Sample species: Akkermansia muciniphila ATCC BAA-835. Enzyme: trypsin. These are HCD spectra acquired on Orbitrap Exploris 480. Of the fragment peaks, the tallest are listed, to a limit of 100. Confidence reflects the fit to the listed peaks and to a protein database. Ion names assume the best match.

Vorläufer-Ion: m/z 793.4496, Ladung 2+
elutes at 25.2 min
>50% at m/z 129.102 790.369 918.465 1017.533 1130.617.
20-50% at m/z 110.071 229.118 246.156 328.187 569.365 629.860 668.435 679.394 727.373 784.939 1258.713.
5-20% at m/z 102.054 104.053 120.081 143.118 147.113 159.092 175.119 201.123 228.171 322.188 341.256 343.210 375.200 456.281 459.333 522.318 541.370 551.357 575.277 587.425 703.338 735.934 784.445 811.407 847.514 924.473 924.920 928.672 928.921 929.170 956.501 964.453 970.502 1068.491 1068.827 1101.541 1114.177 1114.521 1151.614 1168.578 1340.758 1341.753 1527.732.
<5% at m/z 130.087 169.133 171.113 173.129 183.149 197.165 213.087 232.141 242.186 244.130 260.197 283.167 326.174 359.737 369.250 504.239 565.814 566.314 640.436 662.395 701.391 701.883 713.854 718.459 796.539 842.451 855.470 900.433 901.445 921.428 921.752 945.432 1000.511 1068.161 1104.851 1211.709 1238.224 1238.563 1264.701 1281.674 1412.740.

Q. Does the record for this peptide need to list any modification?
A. Modifications to report: none.

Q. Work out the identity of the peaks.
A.
m/z 175.119: y1 +R
m/z 246.156: y2 +A
m/z 375.200: y3 +E
m/z 504.239: y4 +E
m/z 575.277: y5 +A
m/z 703.338: y6 +Q
m/z 790.369: y7 +S
m/z 918.465: y8 +K
m/z 1017.533: y9 +V
m/z 1130.617: y10 +L
m/z 565.814: y10(2+)
m/z 1258.713: y11 +K
m/z 629.860: y11(2+)
m/z 679.394: y12(2+) +V
m/z 735.934: y13(2+) +L
m/z 229.118: b2 +DL
m/z 328.187: b3 +V
m/z 456.281: b4 +K
m/z 569.365: b5 +L
m/z 668.435: b6 +V
m/z 1211.709: b11
m/z 901.445: y8-NH3
m/z 1000.511: y9-NH3
m/z 551.357: b5-H2O
m/z 201.123: a2
m/z 541.370: a5
m/z 640.436: a6
m/z 784.445: p-H2O(2+)
m/z 784.939: p-NH3(2+)
m/z 228.171: internal VK
m/z 242.186: internal KL
m/z 341.256: internal LVK
m/z 102.054: imm. E
m/z 566.314: y10(2+) M+1

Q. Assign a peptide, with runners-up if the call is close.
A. DLVKLVKSQAEEAR [firm]
Likely interfering peptide: IAHLNLLPQGQPER (2+, m/z 793.45): b3 322.188, b6 662.395, y7 811.407, y10 1151.614, y11 1264.701